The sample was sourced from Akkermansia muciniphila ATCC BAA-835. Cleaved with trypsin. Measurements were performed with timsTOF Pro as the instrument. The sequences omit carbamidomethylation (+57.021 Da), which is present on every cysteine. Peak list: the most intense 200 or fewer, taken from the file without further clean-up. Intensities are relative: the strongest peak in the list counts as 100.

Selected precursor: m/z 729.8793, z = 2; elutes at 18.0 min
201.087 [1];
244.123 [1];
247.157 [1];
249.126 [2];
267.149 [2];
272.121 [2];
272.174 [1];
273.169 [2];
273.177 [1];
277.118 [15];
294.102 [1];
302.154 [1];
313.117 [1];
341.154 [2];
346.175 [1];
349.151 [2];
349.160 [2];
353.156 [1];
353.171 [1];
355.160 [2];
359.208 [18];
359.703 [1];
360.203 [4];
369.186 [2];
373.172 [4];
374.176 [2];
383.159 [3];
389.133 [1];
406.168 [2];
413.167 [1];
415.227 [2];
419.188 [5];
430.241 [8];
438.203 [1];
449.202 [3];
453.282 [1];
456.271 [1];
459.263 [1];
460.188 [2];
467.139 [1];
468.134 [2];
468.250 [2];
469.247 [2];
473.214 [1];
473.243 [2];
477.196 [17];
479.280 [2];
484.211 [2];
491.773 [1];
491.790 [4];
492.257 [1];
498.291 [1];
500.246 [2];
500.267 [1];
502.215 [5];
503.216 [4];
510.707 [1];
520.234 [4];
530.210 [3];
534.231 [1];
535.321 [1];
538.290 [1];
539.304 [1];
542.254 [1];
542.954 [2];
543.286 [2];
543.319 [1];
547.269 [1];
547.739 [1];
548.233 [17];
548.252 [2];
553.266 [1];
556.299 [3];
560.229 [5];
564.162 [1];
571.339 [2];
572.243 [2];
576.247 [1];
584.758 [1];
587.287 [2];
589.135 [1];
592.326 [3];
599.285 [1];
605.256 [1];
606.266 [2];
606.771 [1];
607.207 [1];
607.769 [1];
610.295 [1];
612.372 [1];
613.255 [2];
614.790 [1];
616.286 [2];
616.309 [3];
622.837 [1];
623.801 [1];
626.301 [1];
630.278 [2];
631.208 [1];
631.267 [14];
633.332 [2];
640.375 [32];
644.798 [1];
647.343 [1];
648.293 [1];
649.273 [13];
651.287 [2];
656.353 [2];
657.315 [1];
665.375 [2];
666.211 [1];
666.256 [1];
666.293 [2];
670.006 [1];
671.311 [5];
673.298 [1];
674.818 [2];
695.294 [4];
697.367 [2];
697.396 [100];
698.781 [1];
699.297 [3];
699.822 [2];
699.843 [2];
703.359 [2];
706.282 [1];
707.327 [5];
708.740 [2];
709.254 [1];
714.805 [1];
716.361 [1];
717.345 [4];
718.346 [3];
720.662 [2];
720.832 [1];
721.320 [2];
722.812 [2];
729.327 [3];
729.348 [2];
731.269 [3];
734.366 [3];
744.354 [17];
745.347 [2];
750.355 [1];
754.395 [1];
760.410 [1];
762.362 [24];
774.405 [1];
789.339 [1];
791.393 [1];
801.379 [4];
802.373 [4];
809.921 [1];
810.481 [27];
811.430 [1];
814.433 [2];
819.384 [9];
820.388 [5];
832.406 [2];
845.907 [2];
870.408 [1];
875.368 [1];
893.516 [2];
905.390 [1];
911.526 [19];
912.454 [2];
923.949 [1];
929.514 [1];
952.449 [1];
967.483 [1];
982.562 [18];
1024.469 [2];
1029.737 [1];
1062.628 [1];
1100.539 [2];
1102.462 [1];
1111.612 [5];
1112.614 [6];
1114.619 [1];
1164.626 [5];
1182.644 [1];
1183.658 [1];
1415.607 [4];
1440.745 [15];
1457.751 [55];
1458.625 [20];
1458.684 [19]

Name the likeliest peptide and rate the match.
- FEAEATLGPLASPR (prob. 0.99)

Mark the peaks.
int EA (201.087), a2 (249.126), int AEA (272.121), y2 (272.174), b2 (277.118), y3 (359.208), int AEAT (373.172), int AEAT M+1 (374.176), y4 (430.241), a4 (449.202), y9^2 (456.271), b4 (477.196), y10^2 (491.790), a5 (520.234), y5 (543.319), b5 (548.233), y11^2 (556.299), b6-H2O (631.267), y6 (640.375), y13-H2O^2 (647.343), b6 (649.273), y13^2 (656.353), y7 (697.396), a7 (734.366), b7-H2O (744.354), b7 (762.362), a8 (791.393), b8-H2O (801.379), y8 (810.481), b8 (819.384), b8 M+1 (820.388), y9-H2O (893.516), y9 (911.526), y10 (982.562), y11 (1111.612), y11 M+1 (1112.614), y12-H2O (1164.626), y12 (1182.644)

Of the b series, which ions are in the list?
b2, b4, b5, b6, b7 and b8.